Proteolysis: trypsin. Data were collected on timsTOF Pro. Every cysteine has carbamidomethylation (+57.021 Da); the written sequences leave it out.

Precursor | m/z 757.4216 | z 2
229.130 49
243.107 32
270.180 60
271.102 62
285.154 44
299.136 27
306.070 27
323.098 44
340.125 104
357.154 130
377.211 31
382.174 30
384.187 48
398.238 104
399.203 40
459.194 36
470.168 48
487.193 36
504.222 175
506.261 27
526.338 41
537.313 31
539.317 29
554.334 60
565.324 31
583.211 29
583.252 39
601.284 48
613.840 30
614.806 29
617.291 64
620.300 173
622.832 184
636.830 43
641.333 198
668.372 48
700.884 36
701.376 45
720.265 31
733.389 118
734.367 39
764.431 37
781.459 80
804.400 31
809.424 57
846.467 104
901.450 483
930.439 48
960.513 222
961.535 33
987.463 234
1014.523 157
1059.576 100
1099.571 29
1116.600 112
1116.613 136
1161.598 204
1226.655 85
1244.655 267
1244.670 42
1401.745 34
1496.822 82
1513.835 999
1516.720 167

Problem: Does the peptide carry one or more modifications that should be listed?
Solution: No reportable modification.

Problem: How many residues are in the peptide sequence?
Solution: The peptide has 14 residues.

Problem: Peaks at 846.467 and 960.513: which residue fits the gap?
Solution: The gap is 114.046, which matches asparagine (N), residue mass 114.043.

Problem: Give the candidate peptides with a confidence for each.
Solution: IGVQGVNLLNETTR
Chance of being right: 99%

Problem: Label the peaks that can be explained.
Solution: 1513.835 (parent+) | 1244.655 (y11+) | 960.513 (y8+) | 622.832 (y11++) | 620.300 (y5+) | 733.389 (y6+) | 1116.600 (y10+) | 398.238 (b4+) | 846.467 (y7+) | 1059.576 (y9+) | 1226.655 (y11-H2O+) | 781.459 (b8+) | 270.180 (b3+) | 554.334 (b6+) | 668.372 (b7+) | 285.154 (int. GVQ) | 526.338 (a6+) | 764.431 (b8-NH3+) | 700.884 (y13++) | 537.313 (b6-NH3+) | 377.211 (y3+) | 1099.571 (y10-NH3+) | 506.261 (y4+)

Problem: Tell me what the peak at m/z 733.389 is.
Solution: Peak m/z 733.389 -> y6+: the last 6 residues (LNETTR), charge 1+.